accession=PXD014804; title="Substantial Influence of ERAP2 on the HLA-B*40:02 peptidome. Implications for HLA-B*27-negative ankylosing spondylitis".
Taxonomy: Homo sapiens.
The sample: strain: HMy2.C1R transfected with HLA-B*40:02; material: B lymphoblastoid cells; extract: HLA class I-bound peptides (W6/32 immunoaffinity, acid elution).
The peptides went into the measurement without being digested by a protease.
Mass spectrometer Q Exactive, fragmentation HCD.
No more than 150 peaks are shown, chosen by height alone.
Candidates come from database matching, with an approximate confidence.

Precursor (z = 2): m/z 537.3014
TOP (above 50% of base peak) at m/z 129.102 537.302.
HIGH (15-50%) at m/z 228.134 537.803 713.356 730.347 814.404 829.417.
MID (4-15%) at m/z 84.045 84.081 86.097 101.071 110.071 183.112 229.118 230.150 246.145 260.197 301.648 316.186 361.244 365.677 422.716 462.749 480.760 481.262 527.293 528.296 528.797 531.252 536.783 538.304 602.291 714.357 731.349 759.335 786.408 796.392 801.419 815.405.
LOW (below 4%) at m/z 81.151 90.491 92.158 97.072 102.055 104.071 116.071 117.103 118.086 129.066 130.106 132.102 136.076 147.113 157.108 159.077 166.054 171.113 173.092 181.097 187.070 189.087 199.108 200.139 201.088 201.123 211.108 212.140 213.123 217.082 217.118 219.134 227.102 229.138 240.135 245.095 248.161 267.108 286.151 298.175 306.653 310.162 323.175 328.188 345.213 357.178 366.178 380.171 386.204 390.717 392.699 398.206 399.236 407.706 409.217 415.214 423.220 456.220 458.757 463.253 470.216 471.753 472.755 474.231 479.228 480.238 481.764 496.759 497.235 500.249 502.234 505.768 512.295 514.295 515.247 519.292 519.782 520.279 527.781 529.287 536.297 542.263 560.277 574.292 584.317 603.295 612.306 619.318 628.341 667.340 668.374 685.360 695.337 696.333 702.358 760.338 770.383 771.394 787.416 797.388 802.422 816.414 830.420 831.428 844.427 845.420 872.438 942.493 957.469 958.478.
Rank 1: RELQGETKL, 0.99
Formula: C45H80N14O16 | Mass error: +0.5 ppm | Explained intensity: 46% | Bond coverage: 7 of 8 | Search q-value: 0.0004 | Protein match: Rho guanine nucleotide exchange factor 3 (ARHGEF3, Q9NR81) | Stretches of unproven order: R1-E2
Peaks accounted for: precursor^2+ = 537.30, precursor^2+ 13C = 537.80, b7 = 814.40, b6 = 713.36, precursor^2+ 13C2 = 538.30, K-NH3 immonium = 84.08, precursor-H2O^2+ = 528.30, Q immonium = 101.07, L/I immonium = 86.10, y2 = 260.20, precursor-H2O^2+ 13C = 528.80, y3 = 361.24, b8-H2O^2+ = 462.75, b7 13C = 815.41, E-H2O immonium = 84.05, b6 13C = 714.36, b4 = 527.29, b7-H2O = 796.39, a7 = 786.41, y1 = 132.10, b5 = 584.32, E immonium = 102.06, b8-H2O^2+ 13C = 463.25, b8 = 942.49, b7-H2O 13C = 797.39, a6 = 685.36, b8^2+ = 471.75, b3 = 399.24, b7^2+ = 407.71, a7 13C = 787.42, b2 = 286.15, b7 13C2 = 816.41, b6^2+ = 357.18
Likely co-fragmented peptide: RESTGAQVQV (2+), giving y1 = 118.09, y2 = 246.15, y3 = 345.21, b4 = 474.23, b5 = 531.25, b6 = 602.29, b7 = 730.35, b8 = 829.42, b9 = 957.47